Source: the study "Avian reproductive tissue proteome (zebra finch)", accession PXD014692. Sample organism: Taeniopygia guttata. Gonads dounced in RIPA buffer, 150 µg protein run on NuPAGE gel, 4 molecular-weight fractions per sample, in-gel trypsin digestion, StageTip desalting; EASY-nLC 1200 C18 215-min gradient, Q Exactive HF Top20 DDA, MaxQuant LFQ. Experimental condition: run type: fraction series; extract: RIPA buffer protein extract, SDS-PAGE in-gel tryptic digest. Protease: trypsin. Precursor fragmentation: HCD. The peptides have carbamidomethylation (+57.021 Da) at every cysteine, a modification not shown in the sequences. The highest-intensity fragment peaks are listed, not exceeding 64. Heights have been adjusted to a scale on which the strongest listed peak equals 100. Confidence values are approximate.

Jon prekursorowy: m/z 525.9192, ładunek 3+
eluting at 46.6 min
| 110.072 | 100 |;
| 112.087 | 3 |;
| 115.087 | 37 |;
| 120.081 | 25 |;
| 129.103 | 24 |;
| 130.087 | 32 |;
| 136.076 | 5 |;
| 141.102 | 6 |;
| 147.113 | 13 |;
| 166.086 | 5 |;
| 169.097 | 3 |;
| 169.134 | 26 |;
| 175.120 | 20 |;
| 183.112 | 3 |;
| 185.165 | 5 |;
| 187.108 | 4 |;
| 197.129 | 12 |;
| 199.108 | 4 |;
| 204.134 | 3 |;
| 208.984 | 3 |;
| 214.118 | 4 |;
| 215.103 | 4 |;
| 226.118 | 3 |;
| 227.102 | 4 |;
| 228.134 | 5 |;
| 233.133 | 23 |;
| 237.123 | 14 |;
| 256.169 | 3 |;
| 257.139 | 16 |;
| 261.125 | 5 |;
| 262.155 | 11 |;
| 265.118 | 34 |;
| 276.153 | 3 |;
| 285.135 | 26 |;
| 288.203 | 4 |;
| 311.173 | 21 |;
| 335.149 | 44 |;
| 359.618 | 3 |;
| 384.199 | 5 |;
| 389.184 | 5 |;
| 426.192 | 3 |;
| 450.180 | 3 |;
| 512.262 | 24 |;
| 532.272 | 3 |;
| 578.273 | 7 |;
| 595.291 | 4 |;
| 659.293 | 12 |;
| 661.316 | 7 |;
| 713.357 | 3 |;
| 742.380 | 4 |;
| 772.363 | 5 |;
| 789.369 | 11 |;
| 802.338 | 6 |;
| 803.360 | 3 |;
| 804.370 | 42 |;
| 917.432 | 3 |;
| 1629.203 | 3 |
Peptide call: HFVQM[Oxidation]LPEKDCR (prob. 0.99)
Theoretical neutral mass: 1574.7334 Da
Mass error: +1.5 ppm
Explained intensity: 48%
Backbone bonds with an ion: 9 of 11
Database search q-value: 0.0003
Protein match: Destrin, actin depolymerizing factor (DSTN, B5G1W5)
Taxon: Taeniopygia guttata
Order not fixed by the main ion series: H1-F2, P7-E8
Peak labels: 110.072 (imm. H), 335.149 (y2), 804.370 (y6), 285.135 (b2), 120.081 (imm. F), 512.262 (b4), 175.120 (y1), 257.139 (a2), 659.293 (b5), 578.273 (y4), 228.134 (int VQ), 384.199 (b3), 227.102 (int PE), 199.108 (int PE-CO), 112.087 (imm. R-NH3), 450.180 (y3)
Looks chimeric with: M[Oxidation]LQEDELR, charge 2, m/z 525.25; its peaks: 261.125 (b2), 288.203 (y2), 389.184 (b3), 532.272 (y4), 661.316 (y5), 789.369 (y6)